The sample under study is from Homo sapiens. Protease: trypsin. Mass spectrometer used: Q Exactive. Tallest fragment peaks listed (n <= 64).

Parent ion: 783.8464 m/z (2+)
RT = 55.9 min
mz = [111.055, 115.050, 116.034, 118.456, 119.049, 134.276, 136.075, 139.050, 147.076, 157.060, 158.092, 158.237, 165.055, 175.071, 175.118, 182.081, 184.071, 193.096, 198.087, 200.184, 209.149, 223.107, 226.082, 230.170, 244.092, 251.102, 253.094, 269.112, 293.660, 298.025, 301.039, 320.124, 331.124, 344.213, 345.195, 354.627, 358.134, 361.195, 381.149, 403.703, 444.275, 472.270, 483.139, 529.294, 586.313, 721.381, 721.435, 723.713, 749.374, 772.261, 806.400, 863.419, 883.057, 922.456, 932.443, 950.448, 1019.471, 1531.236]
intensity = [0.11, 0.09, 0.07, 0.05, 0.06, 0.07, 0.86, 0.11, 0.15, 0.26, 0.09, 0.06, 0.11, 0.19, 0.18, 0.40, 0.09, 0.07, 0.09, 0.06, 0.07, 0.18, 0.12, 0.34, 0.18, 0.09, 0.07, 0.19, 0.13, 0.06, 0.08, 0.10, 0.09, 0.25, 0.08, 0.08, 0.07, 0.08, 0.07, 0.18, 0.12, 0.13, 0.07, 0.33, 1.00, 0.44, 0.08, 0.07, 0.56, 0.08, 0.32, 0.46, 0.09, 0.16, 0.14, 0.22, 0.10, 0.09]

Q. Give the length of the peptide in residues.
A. Its length is 14 residues.

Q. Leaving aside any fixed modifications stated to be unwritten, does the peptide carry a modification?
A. Yes. What should be reported: a TMT 6/10/11-plex tag on the N-terminus.

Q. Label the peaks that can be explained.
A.
* 586.313 = b4
* 136.075 = Imm-Y
* 749.374 = b5
* 863.419 = b7
* 721.381 = a5
* 182.081 = y1
* 230.170 = tag ion
* 529.294 = b3
* 806.400 = b6
* 157.060 = internal-SS-H2O
* 344.213 = b1
* 950.448 = b8
* 269.112 = y2
* 175.071 = internal-SS
* 922.456 = a8
* 147.076 = internal-SS-CO
* 932.443 = b8-H2O
* 472.270 = b2
* 444.275 = a2
* 1019.471 = b9-H2O
* 251.102 = y2-H2O
* 115.050 = internal-GG

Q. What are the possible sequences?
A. (tmt)-NQGGYGGSSSSSSY
Est. probability: 0.99
Alternative assignments: none

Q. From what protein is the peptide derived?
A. Heterogeneous nuclear ribonucleoprotein A1 (HNRNPA1, P09651), residues 353 to 366; the same sequence is also encoded elsewhere (other genes: 1).

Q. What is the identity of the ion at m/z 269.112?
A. The m/z 269.112 peak is y2, meaning the last 2 residues (SY), charge 1+.